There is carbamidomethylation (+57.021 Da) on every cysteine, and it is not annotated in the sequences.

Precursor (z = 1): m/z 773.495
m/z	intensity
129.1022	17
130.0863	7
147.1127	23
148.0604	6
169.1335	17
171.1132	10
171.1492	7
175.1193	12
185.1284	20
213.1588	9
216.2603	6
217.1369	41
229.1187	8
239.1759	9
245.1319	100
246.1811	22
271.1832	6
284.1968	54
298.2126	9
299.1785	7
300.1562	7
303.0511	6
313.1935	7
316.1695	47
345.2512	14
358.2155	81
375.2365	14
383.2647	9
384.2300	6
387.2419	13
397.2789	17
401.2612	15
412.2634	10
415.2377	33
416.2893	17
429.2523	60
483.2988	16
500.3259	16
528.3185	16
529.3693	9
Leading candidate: LMLAVVK, 99%
Modifications: none; Formula: C36H68N8O8S; Explained intensity: 73%; Measured neutral mass: 772.488 Da; Order not shown by the fragments: L1-M2
Fragment annotation:
129.1022 → y(1)-H2O
147.1127 → y(1)
171.1132 → int. AV
185.1284 → int. LA
217.1369 → a(2)
245.1319 → b(2)
246.1811 → y(2)
284.1968 → int. LAV
316.1695 → int. MLA
345.2512 → y(3)
358.2155 → b(3)
383.2647 → int. LAVV
415.2377 → int. MLAV
416.2893 → y(4)
429.2523 → b(4)
500.3259 → a(5)
528.3185 → b(5)
529.3693 → y(5)

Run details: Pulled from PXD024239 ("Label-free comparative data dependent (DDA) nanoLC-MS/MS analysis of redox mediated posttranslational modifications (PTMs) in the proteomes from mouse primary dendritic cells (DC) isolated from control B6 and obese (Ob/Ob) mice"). Sample source (organism): Mus musculus. Peptides were generated by digestion with trypsin. These spectra were measured on Q Exactive HF.